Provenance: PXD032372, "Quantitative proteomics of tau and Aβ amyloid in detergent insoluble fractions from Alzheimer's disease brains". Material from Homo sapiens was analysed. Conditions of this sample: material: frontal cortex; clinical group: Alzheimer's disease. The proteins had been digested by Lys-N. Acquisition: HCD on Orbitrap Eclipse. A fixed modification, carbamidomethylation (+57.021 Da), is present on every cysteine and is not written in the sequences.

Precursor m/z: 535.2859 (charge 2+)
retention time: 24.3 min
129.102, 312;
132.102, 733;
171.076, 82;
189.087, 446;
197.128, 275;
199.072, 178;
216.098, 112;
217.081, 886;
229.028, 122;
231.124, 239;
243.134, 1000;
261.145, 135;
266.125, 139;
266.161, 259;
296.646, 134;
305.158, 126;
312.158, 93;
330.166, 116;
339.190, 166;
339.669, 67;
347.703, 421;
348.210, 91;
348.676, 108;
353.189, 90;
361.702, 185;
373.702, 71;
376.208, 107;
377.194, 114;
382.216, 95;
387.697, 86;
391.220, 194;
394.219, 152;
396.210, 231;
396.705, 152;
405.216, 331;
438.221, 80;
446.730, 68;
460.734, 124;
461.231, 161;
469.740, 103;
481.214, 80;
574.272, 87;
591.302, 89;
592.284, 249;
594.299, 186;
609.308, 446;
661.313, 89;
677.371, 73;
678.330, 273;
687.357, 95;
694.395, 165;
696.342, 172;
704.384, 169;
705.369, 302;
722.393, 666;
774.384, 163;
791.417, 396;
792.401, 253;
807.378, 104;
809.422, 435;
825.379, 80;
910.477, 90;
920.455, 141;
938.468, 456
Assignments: y1 +L at 132.102, y2 +E at 261.145, b2 +KH at 266.161, b3 +Q at 394.219, b5 +TN at 609.308, b5++ at 305.158, b6 +I at 722.393, b6++ at 361.702, b7 +S at 809.422, b7++ at 405.216, b8 +E at 938.468, b8++ at 469.740, y2-H2O at 243.134, y3-H2O at 330.166, b3-H2O at 376.208, b3-NH3 at 377.194, b5-H2O at 591.302, b5-NH3 at 592.284, b5-NH3++ at 296.646, b6-H2O at 704.384, b6-NH3 at 705.369, b6-NH3++ at 353.189, b7-H2O at 791.417, b7-NH3 at 792.401, b7-H2O++ at 396.210, b7-NH3++ at 396.705, b8-H2O at 920.455, b8-H2O++ at 460.734, a6 at 694.395, a8 at 910.477, int(SE-CO) at 189.087, int(SE-H2O) at 199.072, int(TN) at 216.098, int(SE) at 217.081, int(HQ) at 266.125, int(HQTN) at 481.214
ID: KHQTNISEL, probability 0.99
Modified residues: none
Calculated monoisotopic mass: 1068.5564 Da
Share of listed intensity explained: 71%
Cleavages seen: 6 of 8
Protein's organism: Homo sapiens